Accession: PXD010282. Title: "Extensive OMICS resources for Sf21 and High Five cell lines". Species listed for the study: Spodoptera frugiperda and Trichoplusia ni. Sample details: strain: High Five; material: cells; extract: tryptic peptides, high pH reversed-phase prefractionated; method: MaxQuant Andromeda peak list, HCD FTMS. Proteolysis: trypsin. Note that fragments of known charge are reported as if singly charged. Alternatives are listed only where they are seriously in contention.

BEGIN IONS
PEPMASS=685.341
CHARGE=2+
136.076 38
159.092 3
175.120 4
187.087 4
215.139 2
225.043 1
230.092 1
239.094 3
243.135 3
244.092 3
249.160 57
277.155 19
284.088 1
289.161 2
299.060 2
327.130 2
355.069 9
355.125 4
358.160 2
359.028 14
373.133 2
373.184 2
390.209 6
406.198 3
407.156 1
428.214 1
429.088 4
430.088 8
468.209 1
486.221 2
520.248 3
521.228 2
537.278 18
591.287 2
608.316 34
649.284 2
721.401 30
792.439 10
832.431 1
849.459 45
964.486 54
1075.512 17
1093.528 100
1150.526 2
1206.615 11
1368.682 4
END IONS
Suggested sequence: YLEDGALAFTNR - 0.55; or YLEDGAIAFTNR - 0.45
Observed mass: 1368.667 Da
Peak annotations, taking the likeliest candidate: 1093.528 is y10; 249.160 is a2; 964.486 is y9; 849.459 is y8; 136.076 is imm. Y; 608.316 is y5; 721.401 is y6; 277.155 is b2; 537.278 is y4; 1075.512 is y10-H2O; 1206.615 is y11; 792.439 is y7; 390.209 is y3; 175.120 is y1; 243.135 is int(LE); 244.092 is int(DGA); 520.248 is y4-NH3; 406.198 is b3; 358.160 is int(LED); 373.133 is int(EDGA); 591.287 is y5-NH3; 649.284 is b6; 215.139 is int(LE-CO); 373.184 is y3-NH3; 521.228 is b4; 289.161 is y2; 832.431 is y8-NH3